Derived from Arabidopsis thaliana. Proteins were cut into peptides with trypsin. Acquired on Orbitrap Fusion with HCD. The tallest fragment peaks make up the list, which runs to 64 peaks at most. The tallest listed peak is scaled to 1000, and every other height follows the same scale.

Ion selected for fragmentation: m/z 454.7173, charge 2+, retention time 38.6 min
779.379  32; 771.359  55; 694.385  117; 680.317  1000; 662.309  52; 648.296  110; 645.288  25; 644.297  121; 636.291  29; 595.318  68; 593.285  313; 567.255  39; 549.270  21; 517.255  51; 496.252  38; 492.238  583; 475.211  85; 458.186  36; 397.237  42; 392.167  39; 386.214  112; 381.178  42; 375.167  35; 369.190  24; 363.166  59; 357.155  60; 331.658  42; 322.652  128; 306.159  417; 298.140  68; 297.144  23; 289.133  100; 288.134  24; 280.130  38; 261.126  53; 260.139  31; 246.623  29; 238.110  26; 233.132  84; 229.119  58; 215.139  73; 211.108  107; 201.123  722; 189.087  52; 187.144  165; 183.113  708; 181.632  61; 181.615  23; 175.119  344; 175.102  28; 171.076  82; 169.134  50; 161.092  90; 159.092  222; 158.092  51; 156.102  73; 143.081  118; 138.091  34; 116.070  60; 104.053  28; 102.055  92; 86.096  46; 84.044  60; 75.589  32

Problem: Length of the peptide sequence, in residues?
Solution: It contains 7 residues.

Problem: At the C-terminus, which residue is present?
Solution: That is arginine (R).

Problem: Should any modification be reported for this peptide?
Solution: Modifications to report: none.

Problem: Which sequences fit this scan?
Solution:
1. EVSTWMR [99%]

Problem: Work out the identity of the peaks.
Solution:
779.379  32 y6; 771.359  55 unassigned; 694.385  117 unassigned; 680.317  1000 y5; 662.309  52 y5-H2O; 648.296  110 unassigned; 645.288  25 unassigned; 644.297  121 unassigned; 636.291  29 unassigned; 595.318  68 unassigned; 593.285  313 y4; 567.255  39 unassigned; 549.270  21 unassigned; 517.255  51 unassigned; 496.252  38 unassigned; 492.238  583 y3; 475.211  85 y3-NH3; 458.186  36 unassigned; 397.237  42 unassigned; 392.167  39 unassigned; 386.214  112 unassigned; 381.178  42 unassigned; 375.167  35 internal STW; 369.190  24 unassigned; 363.166  59 unassigned; 357.155  60 internal STW-H2O; 331.658  42 y5-H2O^2; 322.652  128 unassigned; 306.159  417 y2; 298.140  68 b3-H2O; 297.144  23 y4^2; 289.133  100 y2-NH3; 288.134  24 internal TW; 280.130  38 unassigned; 261.126  53 unassigned; 260.139  31 internal TW-CO; 246.623  29 unassigned; 238.110  26 unassigned; 233.132  84 unassigned; 229.119  58 b2; 215.139  73 unassigned; 211.108  107 b2-H2O; 201.123  722 a2; 189.087  52 internal ST; 187.144  165 unassigned; 183.113  708 unassigned; 181.632  61 unassigned; 181.615  23 unassigned; 175.119  344 y1; 175.102  28 unassigned; 171.076  82 internal ST-H2O; 169.134  50 unassigned; 161.092  90 internal ST-CO; 159.092  222 Imm-W; 158.092  51 y1-NH3; 156.102  73 unassigned; 143.081  118 unassigned; 138.091  34 unassigned; 116.070  60 unassigned; 104.053  28 Imm-M; 102.055  92 a1; 86.096  46 unassigned; 84.044  60 Imm-E-H2O; 75.589  32 unassigned

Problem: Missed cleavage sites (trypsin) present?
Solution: Zero missed sites.

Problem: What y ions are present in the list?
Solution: y1, y2, y3, y4, y5 and y6.

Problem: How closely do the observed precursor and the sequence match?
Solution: theoretical_mz=454.7184; error=-2.4 ppm.

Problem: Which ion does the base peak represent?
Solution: That peak, m/z 680.317, is y5: the last 5 residues (STWMR), charge 1+.